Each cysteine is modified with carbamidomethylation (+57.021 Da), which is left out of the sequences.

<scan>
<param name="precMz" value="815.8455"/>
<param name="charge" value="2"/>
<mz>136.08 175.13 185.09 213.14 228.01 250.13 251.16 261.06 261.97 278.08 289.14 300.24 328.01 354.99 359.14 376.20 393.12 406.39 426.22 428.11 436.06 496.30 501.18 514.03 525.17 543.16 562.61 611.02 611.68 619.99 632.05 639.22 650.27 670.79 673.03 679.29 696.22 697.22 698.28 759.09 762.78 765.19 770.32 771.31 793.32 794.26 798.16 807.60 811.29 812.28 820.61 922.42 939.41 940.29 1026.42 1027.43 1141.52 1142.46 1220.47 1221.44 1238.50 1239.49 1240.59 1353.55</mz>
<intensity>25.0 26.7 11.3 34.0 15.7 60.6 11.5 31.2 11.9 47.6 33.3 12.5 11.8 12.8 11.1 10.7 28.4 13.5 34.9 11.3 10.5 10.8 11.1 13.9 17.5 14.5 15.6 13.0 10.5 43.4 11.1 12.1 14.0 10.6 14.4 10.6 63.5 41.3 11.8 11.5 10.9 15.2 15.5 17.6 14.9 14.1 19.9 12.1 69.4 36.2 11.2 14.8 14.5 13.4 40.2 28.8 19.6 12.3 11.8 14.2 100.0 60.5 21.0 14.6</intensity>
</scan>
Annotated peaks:
m/z 136.08: Y immonium
m/z 175.13: y1
m/z 250.13: a2
m/z 261.06: b2-NH3
m/z 278.08: b2
m/z 289.14: y2
m/z 376.20: b3-NH3
m/z 393.12: b3
m/z 406.39: y7^2
m/z 426.22: y3
m/z 525.17: y4
m/z 619.99: y11^2
m/z 639.22: y5
m/z 679.29: y6-NH3
m/z 696.22: y6
m/z 759.09: y13^2
m/z 793.32: y7-H2O
m/z 811.29: y7
m/z 812.28: y7 iso1
m/z 922.42: y8-NH3
m/z 939.41: y8
m/z 1026.42: y9
m/z 1027.43: y9 iso1
m/z 1141.52: y10
m/z 1142.46: y10 iso1
m/z 1220.47: y11-H2O
m/z 1238.50: y11
m/z 1239.49: y11 iso1
m/z 1353.55: y12
Proposed peptide: NYDPDSQN[+0.9840]GNVHNR
Match probability: 95%
Mods: deamidation on N8; Elemental formula: C65H95N23O27; Calculated mass: 1629.6768 Da; Error: -0.2 ppm; Cleavages seen: 13 of 13; Precursor neutral mass: 1629.676 Da

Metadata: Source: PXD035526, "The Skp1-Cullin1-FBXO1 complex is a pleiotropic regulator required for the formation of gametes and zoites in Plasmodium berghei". organism=Plasmodium berghei anka. The sample: strain: ANKA; extract: anti-HA co-immunoprecipitation. Fragments were measured at unit resolution, so match them within 0.5 m/z.